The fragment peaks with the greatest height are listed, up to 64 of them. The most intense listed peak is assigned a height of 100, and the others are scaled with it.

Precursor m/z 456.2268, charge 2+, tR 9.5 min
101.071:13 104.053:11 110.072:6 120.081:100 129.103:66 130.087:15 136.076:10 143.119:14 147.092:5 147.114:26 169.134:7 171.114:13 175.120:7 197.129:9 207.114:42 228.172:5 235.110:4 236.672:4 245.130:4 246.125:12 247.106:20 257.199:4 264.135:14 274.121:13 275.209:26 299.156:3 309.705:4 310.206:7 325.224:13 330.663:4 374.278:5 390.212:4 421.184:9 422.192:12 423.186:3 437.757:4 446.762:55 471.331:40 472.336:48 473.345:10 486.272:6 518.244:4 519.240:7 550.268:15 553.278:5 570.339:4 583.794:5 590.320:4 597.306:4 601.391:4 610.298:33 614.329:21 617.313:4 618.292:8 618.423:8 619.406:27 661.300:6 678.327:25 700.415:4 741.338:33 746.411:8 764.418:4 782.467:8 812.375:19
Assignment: VAMGYTNR [almost certain]
Chemical formula: C38H62N12O12S
Theoretical neutral mass: 910.4331 Da
Mass error: +6.5 ppm
Explained intensity: 16%
Species: Acididesulfobacillus acetoxydans
Annotated peaks:
| m/z | ion |
|---|---|
| 104.05 | M immonium |
| 136.08 | Y immonium |
| 143.12 | a2 |
| 171.11 | b2 |
| 175.12 | y1 |
| 390.21 | y3 |
| 553.28 | y4 |
| 610.30 | y5 |
| 741.34 | y6 |
| 812.38 | y7 |

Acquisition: The biological material was derived from Acididesulfobacillus acetoxydans. Conditions of this sample: strain: DSM 29876; material: cells; medium: anoxic basal medium with glycerol and yeast extract; time: mid-exponential phase; treatment: nitrate as electron acceptor (20 mM nitrate). The proteins had been digested by trypsin. Tandem mass spectra were obtained on Orbitrap Exploris 480 by means of HCD fragmentation.